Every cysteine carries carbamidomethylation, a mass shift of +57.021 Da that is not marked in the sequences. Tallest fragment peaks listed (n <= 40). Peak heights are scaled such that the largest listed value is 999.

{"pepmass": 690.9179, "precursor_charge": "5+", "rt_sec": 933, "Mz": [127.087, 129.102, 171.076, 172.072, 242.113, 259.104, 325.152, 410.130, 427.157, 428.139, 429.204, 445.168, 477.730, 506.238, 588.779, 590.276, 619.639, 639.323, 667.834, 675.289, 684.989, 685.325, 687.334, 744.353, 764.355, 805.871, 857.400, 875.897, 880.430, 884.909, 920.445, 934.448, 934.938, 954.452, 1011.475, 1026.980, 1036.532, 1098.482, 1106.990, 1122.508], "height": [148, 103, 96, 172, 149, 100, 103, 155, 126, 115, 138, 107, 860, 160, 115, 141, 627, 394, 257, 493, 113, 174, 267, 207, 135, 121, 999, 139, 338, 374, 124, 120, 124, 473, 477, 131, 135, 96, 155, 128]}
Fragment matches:
129.102	y1-H2O
171.076	P(+15.99)G internal
172.072	b2
242.113	P(+15.99)GA internal
259.104	b3
325.152	GPP(+15.99)G internal
427.157	b5-H2O
428.139	b5-NH3
429.204	y9^2
445.168	b5
477.730	y10^2
506.238	y11^2
590.276	y6
687.334	y7
744.353	y8
857.400	y9
954.452	y10
1011.475	y11
1098.482	b12
1106.990	b25^2
1122.508	y12-NH3
Match: GNSGEP(+15.99)GAP(+15.99)GNKGDTGAKGEP(+15.99)GATGVQGPP(+15.99)GPAGEEGK
P(correct): 30%
Alternative assignments: nothing close
Measured neutral mass: 3449.553 Da

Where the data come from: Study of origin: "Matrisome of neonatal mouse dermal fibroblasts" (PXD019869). Organism: Mus musculus. Experimental condition: material: extracellular matrix deposited by neonatal dermal fibroblasts; genotype: wild type; extract: decellularized matrix, urea solubilized, deglycosylated, Lys-C/trypsin digest. enzyme=trypsin. Acquired on LTQ Orbitrap Velos.